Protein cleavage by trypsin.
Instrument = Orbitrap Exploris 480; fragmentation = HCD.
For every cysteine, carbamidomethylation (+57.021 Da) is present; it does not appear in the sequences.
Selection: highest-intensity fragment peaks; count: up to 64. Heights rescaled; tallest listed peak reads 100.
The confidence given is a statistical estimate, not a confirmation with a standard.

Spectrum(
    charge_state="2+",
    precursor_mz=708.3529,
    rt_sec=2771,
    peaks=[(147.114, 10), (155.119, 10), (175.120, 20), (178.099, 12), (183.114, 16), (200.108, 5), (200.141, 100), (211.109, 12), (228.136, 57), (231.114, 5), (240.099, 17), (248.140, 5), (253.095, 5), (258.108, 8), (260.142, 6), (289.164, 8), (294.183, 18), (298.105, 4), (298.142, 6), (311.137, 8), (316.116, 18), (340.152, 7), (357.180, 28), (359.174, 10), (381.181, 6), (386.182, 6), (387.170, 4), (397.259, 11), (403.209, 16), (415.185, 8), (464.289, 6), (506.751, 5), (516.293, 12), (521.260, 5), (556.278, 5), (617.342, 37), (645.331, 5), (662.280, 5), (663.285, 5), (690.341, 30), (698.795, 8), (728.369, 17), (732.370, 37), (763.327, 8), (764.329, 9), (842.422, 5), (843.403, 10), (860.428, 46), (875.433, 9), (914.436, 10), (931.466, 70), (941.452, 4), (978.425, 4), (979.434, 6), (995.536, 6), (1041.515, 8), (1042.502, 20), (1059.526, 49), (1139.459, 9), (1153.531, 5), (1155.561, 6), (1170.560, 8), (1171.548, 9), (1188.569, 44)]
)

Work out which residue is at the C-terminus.
Arginine, i.e. R.

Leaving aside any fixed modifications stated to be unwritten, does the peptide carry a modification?
None.

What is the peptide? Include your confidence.
NLEQAQDTLNNR
Match probability: 0.99

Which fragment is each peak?
175.120  y1
289.164  y2
403.209  y3
516.293  y4
617.342  y5
732.370  y6
860.428  y7
931.466  y8
1059.526  y9
1188.569  y10
228.136  b2
357.180  b3
556.278  b5
386.182  y3-NH3
842.422  y7-H2O
843.403  y7-NH3
914.436  y8-NH3
1041.515  y9-H2O
1042.502  y9-NH3
521.260  y9-H2O(2+)
1170.560  y10-H2O
1171.548  y10-NH3
211.109  b2-NH3
340.152  b3-NH3
200.141  a2
240.099  internal-EQ-H2O
258.108  internal-EQ

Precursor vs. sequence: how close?
Since the calculated m/z is 708.3473, the error works out to +7.9 ppm.